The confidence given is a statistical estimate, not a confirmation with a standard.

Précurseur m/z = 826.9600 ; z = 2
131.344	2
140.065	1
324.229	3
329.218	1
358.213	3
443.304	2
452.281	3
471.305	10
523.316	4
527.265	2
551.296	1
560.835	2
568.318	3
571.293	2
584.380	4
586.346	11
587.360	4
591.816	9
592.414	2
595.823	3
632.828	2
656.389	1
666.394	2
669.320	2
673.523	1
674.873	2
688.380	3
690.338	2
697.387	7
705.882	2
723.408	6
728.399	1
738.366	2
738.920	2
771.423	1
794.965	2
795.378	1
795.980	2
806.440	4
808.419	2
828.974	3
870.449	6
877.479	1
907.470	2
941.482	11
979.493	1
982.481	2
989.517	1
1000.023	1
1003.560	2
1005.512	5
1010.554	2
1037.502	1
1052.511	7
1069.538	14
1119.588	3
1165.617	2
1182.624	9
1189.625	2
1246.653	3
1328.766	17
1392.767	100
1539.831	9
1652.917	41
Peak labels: y6 586.346 | y7 +H 723.408 | y8 +M[Oxidation] 870.449 | y9 +A 941.482 | y10 +Q 1069.538 | y11 +I 1182.624 | y11^2 591.816 | y13 +PL 1392.767 | y14 +F 1539.831 | b3 +LFP 358.213 | b4 +L 471.305 | b5 +I 584.380 | y10-NH3 1052.511 | y11-NH3 1165.617 | y13-CH4SO 1328.766 | y13-NH3^2 688.380 | prec-CH4SO^2 794.965 | prec 1652.917 | int PLI 324.229
Putative IDs:
1. LFPLIQAM[Oxidation]HPTLAGK (prob. 0.99)
PTMs: oxidation on M8
Molecular formula: C77H125N19O19S
Theoretical neutral mass: 1651.9120 Da
Precursor error: -4.0 ppm
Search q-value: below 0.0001
Observed mass: 1651.905 Da

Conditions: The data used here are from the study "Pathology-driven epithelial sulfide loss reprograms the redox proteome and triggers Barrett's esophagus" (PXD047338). The origin of the sample is Homo sapiens. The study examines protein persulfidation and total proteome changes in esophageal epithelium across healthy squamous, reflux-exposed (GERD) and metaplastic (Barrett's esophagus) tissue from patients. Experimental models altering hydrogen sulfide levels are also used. Sample details: material: esophageal biopsy. Proteins were cut into peptides with trypsin. The peptides were measured on timsTOF Pro 2.